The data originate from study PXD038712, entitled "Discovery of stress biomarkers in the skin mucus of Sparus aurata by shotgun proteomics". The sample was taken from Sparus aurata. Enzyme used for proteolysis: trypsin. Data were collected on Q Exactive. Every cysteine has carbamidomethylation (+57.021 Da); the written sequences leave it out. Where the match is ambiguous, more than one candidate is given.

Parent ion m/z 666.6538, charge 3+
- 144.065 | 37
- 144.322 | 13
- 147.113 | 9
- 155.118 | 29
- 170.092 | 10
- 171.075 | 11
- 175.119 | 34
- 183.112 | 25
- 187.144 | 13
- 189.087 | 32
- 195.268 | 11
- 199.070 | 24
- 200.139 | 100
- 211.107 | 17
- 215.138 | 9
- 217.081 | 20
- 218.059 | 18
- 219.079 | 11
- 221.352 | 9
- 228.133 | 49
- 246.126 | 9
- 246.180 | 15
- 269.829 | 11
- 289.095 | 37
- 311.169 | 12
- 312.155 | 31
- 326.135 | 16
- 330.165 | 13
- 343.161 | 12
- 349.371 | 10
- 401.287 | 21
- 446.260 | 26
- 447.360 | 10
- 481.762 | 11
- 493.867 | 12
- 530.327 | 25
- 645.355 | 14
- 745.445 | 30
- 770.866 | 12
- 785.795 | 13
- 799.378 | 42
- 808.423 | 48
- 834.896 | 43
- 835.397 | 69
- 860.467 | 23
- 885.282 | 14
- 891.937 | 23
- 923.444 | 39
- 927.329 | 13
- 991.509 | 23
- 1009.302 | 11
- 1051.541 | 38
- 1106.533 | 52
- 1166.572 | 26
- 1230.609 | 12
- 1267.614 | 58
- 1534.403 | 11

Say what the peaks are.
175.119 -> y1 +R; 401.287 -> y3 +LL; 530.327 -> y4 +E; 645.355 -> y5 +D; 808.423 -> y6 +Y; 923.444 -> y7 +D; 1051.541 -> y8 +K; 1166.572 -> y9 +D; 1267.614 -> y10 +T; 770.866 -> y12²⁺ +CL; 799.378 -> y13²⁺ +G; 834.896 -> y14²⁺ +A; 217.081 -> b2 +DT; 330.165 -> b3 +L; 199.070 -> b2-H2O; 312.155 -> b3-H2O; 189.087 -> a2; 289.095 -> int. AGC; 835.397 -> y14²⁺ 13C

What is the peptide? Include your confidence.
DTLAGCLTDKDYDELLR (very high, 99%)
Probable second peptide in the scan: NLDMDSIVAEVK, charge 2, m/z 667.34; its peaks: 147.113 -> y1; 228.133 -> b2; 246.180 -> y2; 343.161 -> b3; 446.260 -> y4; 745.445 -> y7; 860.467 -> y8; 991.509 -> y9; 1106.533 -> y10